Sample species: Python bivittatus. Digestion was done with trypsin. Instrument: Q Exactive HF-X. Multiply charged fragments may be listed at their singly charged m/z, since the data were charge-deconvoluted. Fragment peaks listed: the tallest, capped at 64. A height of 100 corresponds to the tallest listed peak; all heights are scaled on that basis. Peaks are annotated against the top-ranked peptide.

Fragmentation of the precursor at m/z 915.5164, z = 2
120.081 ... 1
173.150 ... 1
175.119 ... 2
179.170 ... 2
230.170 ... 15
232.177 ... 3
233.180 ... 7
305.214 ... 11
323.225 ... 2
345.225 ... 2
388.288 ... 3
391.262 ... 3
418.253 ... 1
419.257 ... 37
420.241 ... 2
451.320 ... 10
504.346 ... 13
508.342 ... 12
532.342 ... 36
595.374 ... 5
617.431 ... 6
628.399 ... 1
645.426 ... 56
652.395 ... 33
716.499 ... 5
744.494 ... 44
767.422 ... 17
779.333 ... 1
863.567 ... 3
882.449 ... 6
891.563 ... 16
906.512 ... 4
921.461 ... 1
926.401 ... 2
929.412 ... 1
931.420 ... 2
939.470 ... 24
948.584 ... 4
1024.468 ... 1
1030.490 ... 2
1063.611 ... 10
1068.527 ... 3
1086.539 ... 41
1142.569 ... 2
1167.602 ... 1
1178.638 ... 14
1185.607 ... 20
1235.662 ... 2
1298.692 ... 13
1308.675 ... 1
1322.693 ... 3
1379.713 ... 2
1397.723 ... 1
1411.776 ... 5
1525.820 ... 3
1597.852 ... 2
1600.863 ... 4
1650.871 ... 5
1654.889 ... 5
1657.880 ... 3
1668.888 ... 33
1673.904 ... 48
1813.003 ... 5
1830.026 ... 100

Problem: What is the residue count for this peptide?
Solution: Number of residues: 12.

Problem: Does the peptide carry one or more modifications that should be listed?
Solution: Yes, it has a TMTpro tag on the N-terminus and a TMTpro tag on K12.

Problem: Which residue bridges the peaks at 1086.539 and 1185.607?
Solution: Measured gap 99.068 versus residue mass 99.068: a match to valine (V).

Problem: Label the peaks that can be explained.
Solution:
451.320 → y1 +K[TMTpro]
508.342 → y2 +G
595.374 → y3 +S
652.395 → y4 +G
767.422 → y5 +D
882.449 → y6 +D
939.470 → y7 +G
1086.539 → y8 +F
1185.607 → y9 +V
1298.692 → y10 +L
1411.776 → y11 +I
419.257 → b1 +[TMTpro]-N
532.342 → b2 +I
645.426 → b3 +L
744.494 → b4 +V
891.563 → b5 +F
948.584 → b6 +G
1063.611 → b7 +D
1178.638 → b8 +D
1235.662 → b9 +G
1322.693 → b10 +S
1379.713 → b11 +G
921.461 → y7-H2O
1068.527 → y8-H2O
1167.602 → y9-H2O
628.399 → b3-NH3
391.262 → a1
504.346 → a2
617.431 → a3
716.499 → a4
863.567 → a5
906.512 → parent-H2O++
1830.026 → parent
120.081 → F immonium
305.214 → intact tag

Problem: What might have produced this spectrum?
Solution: [TMTpro]-NILVFGDDGSGK[TMTpro]
Chance of being right: 99%

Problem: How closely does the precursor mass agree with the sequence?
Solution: We calculate m/z 915.5163, so the error is +0.1 ppm.

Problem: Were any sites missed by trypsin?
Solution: No missed cleavages.

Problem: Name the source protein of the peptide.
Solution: Dynein light intermediate chain (DYNC1LI2, A0A9F5II06), residues 148 to 159.

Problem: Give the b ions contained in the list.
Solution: b1, b2, b3, b4, b5, b6, b7, b8, b9, b10 and b11.